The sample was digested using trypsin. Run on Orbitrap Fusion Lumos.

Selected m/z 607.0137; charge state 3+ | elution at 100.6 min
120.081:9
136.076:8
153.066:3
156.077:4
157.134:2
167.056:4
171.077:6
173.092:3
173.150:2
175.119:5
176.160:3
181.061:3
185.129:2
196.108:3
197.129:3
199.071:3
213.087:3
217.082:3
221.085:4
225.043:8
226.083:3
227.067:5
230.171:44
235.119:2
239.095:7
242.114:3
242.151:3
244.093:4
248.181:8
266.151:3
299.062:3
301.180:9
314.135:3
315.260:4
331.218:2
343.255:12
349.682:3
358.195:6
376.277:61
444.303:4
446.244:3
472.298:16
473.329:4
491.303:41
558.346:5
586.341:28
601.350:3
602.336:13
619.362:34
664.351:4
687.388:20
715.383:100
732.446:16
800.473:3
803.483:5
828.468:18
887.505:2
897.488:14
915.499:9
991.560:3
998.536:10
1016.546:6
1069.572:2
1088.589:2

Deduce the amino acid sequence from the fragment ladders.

Precursor at m/z 607.0137 and 3+, hence neutral mass 1818.019 Da.

y ladder from the C-terminus, baseline water + proton = 19.018:
y1 376.277: +357.259 = K(+229.16)
y2 491.303: +115.026 = D
y3 619.362: +128.059 = Q
y4 732.446: +113.084 = L/I
y5 803.483: +71.037 = A
y7 991.560: +188.077 = a mass that would fit G + M, or S + T
From the final y ion to the whole peptide (MH+): 827.47 = a gap of unknown composition

b ions, from the N-terminus, starting at a proton (1.007):
b1 343.255: +342.248 = L/I with the terminal +229.16
b2 472.298: +129.043 = E
b3 586.341: +114.043 = N
b4 715.383: +129.042 = E
b5 828.468: +113.085 = L/I
b6 915.499: +87.031 = S
b7 1016.546: +101.047 = T

(+229.16)-LENELSTALQDK(+229.16) is the matched peptide, and its calculated mass is 1818.014 Da. Note that the steps do not separate L from I.

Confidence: 0.99
Fragment assignments:
- 376.277: y1
- 491.303: y2
- 619.362: y3
- 732.446: y4
- 803.483: y5
- 991.560: y7
- 343.255: b1
- 472.298: b2
- 586.341: b3
- 715.383: b4
- 828.468: b5
- 915.499: b6
- 1016.546: b7
- 601.350: y3-H2O
- 602.336: y3-NH3
- 301.180: y3-H2O 2+
- 887.505: y6-NH3
- 897.488: b6-H2O
- 998.536: b7-H2O
- 1069.572: b8-H2O
- 315.260: a1
- 444.303: a2
- 558.346: a3
- 687.388: a4
- 800.473: a5
- 157.134: AL-CO internal
- 173.092: TA internal
- 185.129: AL internal
- 226.083: EN-H2O internal
- 242.151: LQ internal
- 244.093: EN internal
- 230.171: cleaved tag